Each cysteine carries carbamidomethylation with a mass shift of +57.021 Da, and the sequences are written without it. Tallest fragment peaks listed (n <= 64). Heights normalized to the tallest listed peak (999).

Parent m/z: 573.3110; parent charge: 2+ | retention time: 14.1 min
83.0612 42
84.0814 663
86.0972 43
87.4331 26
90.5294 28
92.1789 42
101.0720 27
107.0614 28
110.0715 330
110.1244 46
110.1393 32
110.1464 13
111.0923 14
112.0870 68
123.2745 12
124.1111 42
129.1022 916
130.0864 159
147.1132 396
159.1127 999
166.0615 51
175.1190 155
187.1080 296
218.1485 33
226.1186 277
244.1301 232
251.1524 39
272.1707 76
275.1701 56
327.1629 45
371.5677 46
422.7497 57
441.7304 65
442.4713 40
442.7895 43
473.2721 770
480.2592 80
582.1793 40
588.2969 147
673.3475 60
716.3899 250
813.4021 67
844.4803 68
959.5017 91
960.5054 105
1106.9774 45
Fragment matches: 147.1132 [y1]; 218.1485 [y2]; 275.1701 [y3]; 473.2721 [y5]; 588.2969 [y6]; 716.3899 [y7]; 844.4803 [y8]; 422.7497 [y8 2+]; 959.5017 [y9]; 480.2592 [y9 2+]; 187.1080 [b2]; 673.3475 [b6]; 129.1022 [y1-H2O]; 130.0864 [y1-NH3]; 159.1127 [a2]; 244.1301 [internal-DK]; 327.1629 [internal-PTGA]; 84.0814 [imm(K-NH3)]; 960.5054 [y9 M+1]
First choice: SVDKKDPTGAK - near certain
Mods: none
Monoisotopic mass: 1144.6088 Da
Precursor mass error: -1.2 ppm
Matched intensity: 76%
Backbone bonds with an ion: 8 of 10
Measured neutral mass: 1144.607 Da
Residues whose order the peaks leave open: S1-V2, P7-T8

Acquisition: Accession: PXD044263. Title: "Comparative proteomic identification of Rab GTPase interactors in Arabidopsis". Derived from Arabidopsis thaliana. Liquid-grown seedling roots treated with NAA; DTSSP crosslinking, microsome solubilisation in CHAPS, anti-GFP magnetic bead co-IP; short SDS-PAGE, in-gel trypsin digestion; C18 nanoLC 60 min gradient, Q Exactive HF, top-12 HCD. Conditions of this sample: strain: Col-0; material: roots; treatment: naphthyl acetic acid; dose: 5 µM; time: 3 days after treatment (17 days growth); medium: 0.3x Murashige and Skoog, 1% sucrose, liquid; extract: anti-GFP co-immunoprecipitation of crosslinked microsomes. Proteolysis: trypsin.